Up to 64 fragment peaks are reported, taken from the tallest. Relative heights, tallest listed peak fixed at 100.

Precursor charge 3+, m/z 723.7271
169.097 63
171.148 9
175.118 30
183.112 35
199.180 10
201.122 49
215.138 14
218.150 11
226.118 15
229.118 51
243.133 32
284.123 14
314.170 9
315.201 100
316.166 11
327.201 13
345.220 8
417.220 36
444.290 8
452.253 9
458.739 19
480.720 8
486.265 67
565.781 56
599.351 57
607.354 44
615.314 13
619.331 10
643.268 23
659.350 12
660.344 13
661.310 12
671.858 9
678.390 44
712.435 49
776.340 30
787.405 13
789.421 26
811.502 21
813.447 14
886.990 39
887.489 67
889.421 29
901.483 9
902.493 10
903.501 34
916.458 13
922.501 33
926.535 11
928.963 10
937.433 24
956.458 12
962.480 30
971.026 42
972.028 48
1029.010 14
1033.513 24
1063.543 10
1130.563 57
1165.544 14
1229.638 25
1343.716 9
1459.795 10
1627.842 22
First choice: IDPAFFRPAEVDVLLGNPAK, 99%
Modified residues: none
Chemical formula: C101H157N25O28
Monoisotopic mass: 2168.1630 Da
Matched intensity: 39%
Backbone bonds with an ion: 11 of 19
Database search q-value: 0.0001
From protein: GDP-mannose 4,6-dehydratase (gmd, Q51366)
Residues whose order the peaks leave open: I1-D2, F6-V11, G16-N17, A19-K20
What each peak is:
201.122 → a2
218.150 → y2
229.118 → b2
284.123 → internal DPA
314.170 → internal VDV
315.201 → y3
316.166 → internal PAF
486.265 → y5
599.351 → y6
619.331 → internal PAFFR
712.435 → y7
811.502 → y8
813.447 → y15^2
886.990 → y16^2
887.489 → y16^2 13C
922.501 → y17^2
926.535 → y9
971.026 → y18^2

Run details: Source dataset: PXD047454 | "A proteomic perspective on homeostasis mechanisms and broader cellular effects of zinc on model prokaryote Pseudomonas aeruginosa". The sample under study is from Pseudomonas aeruginosa PAO1. Experimental condition: material: cells; medium: M9 minimal medium; time: 16 h (mid-log phase). Protein digestion was performed with trypsin. Instrument: Q Exactive.